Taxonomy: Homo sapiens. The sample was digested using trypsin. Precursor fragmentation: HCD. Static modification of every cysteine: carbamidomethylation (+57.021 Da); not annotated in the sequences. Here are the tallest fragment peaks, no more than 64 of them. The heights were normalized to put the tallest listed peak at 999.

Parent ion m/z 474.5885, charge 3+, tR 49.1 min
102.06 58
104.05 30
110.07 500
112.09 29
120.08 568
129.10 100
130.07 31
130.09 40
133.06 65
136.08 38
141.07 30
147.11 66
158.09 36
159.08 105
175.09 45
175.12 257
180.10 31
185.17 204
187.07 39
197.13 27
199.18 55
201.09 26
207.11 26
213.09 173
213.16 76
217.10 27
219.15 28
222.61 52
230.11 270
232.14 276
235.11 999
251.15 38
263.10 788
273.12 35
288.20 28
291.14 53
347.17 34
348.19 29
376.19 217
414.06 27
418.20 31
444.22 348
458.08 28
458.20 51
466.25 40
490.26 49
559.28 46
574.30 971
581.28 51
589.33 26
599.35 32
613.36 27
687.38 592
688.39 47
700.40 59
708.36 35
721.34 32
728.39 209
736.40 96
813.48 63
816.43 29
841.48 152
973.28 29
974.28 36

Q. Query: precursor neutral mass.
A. 1420.744 Da. Working: subtract the proton mass 1.00728 from the m/z, then multiply by 3.

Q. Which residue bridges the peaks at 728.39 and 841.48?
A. The residue mass of leucine or isoleucine (L/I) is 113.08, which matches the gap of 113.09.

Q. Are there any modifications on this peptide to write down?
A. No, none.

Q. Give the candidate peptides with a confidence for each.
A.
- DRLTIELHPDGR: almost certain, 99%

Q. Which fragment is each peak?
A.
imm. E: 102.06
imm. H: 110.07
imm. R-NH3: 112.09
y1-NH3: 158.09
y1: 175.12
y4(2+): 222.61
y2: 232.14
y5(2+): 291.14
y3: 347.17
y4: 444.22
y5: 581.28
b5: 599.35
a6: 700.40
b6: 728.39
a7: 813.48
b7: 841.48